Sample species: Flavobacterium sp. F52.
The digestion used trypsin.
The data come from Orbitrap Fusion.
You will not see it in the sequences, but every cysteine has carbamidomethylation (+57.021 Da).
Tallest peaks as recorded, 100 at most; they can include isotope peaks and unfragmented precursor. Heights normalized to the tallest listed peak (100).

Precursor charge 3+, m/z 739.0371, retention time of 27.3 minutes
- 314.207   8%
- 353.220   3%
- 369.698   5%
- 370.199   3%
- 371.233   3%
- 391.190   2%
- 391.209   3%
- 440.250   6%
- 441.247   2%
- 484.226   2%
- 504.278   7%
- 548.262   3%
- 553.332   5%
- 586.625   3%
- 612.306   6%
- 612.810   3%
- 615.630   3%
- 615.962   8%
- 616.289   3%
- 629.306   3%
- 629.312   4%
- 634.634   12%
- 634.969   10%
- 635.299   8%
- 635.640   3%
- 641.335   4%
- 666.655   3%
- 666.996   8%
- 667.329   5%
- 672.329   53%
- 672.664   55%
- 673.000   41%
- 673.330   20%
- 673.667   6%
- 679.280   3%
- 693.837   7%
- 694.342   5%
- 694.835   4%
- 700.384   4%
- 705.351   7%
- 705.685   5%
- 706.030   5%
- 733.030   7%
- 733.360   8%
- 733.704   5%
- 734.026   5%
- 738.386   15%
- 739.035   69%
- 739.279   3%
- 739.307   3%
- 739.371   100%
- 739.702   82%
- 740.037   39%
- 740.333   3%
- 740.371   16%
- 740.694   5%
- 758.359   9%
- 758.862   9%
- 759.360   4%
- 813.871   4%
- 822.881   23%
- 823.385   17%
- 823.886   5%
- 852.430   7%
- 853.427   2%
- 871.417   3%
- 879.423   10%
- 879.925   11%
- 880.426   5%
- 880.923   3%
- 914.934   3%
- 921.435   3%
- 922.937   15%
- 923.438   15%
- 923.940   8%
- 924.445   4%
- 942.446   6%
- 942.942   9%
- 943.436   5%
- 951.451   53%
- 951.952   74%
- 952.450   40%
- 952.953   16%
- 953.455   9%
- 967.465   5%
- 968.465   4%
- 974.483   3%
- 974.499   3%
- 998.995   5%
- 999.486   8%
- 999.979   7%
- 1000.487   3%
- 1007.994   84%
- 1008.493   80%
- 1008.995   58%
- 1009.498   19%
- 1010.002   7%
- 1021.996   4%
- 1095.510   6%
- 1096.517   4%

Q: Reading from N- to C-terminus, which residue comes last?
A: Arginine, written R.

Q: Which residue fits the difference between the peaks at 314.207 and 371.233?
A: Gap of 57.026 observed, consistent with residue mass 57.021 for glycine (G).

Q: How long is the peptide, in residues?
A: 19 residues in total.

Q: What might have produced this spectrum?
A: TVIGSIEEYKQDNPHLTDR, 99%

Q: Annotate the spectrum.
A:
391.190 y(3)
504.278 y(4)
641.335 y(5)
369.698 y(6)++
852.430 y(7)
967.465 y(8)
484.226 y(8)++
1095.510 y(9)
548.262 y(9)++
612.306 y(10)++
693.837 y(11)++
758.359 y(12)++
822.881 y(13)++
879.423 y(14)++
922.937 y(15)++
951.451 y(16)++
634.634 y(16)+++
1007.994 y(17)++
672.329 y(17)+++
705.351 y(18)+++
314.207 b(3)
371.233 b(4)
700.384 b(7)
813.871 y(13)-H2O++
942.446 y(16)-H2O++
942.942 y(16)-NH3++
998.995 y(17)-H2O++
999.486 y(17)-NH3++
353.220 b(4)-H2O
440.250 b(5)-H2O
553.332 b(6)-H2O
974.483 b(9)-H2O
733.030 precursor-H2O+++
739.035 precursor+++
370.199 y(6)++ isotope
612.810 y(10)++ isotope
634.969 y(16)+++ isotope
635.299 y(16)+++ 2nd isotope
672.664 y(17)+++ isotope
673.000 y(17)+++ 2nd isotope
673.330 y(17)+++ 3rd isotope
694.342 y(11)++ isotope
705.685 y(18)+++ isotope
733.360 precursor-H2O+++ isotope
739.371 precursor+++ isotope
739.702 precursor+++ 2nd isotope
740.037 precursor+++ 3rd isotope
758.862 y(12)++ isotope
759.360 y(12)++ 2nd isotope
823.385 y(13)++ isotope
823.886 y(13)++ 2nd isotope
853.427 y(7) isotope
879.925 y(14)++ isotope
880.426 y(14)++ 2nd isotope
880.923 y(14)++ 3rd isotope
923.438 y(15)++ isotope
923.940 y(15)++ 2nd isotope
924.445 y(15)++ 3rd isotope
943.436 y(16)-NH3++ isotope
951.952 y(16)++ isotope
952.450 y(16)++ 2nd isotope
952.953 y(16)++ 3rd isotope
968.465 y(8) isotope
999.979 y(17)-NH3++ isotope
1000.487 y(17)-NH3++ 2nd isotope
1008.493 y(17)++ isotope
1008.995 y(17)++ 2nd isotope
1009.498 y(17)++ 3rd isotope
1096.517 y(9) isotope